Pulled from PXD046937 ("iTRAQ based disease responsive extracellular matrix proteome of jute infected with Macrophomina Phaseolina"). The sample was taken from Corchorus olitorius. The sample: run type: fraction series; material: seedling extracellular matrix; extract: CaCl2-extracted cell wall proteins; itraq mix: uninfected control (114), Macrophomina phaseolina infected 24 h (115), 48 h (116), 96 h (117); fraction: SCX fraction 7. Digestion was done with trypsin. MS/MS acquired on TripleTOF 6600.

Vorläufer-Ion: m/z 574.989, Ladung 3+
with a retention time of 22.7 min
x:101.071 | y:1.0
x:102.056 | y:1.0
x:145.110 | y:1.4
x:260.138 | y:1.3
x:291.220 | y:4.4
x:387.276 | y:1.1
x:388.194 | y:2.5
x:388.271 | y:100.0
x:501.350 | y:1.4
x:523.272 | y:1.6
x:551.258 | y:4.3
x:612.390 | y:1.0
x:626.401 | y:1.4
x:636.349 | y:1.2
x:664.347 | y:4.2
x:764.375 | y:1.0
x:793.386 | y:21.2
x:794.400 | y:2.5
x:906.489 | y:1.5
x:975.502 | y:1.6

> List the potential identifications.
[iTRAQ4plex]-DQYLEISTQLPK[iTRAQ4plex]
Confidence: 99%

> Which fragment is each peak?
291.220 → y1
388.271 → y2
501.350 → y3
260.138 → b1
388.194 → b2
551.258 → b3
664.347 → b4
793.386 → b5
906.489 → b6
612.390 → y4-NH3
975.502 → b7-H2O
523.272 → a3
636.349 → a4
101.071 → immonium Q
102.056 → immonium E
145.110 → tag ion
794.400 → b5+i

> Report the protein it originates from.
Glycoside hydrolase, family 31 (COLO4_07916, A0A1R3KI75), residues 179 to 190.

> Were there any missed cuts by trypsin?
Zero.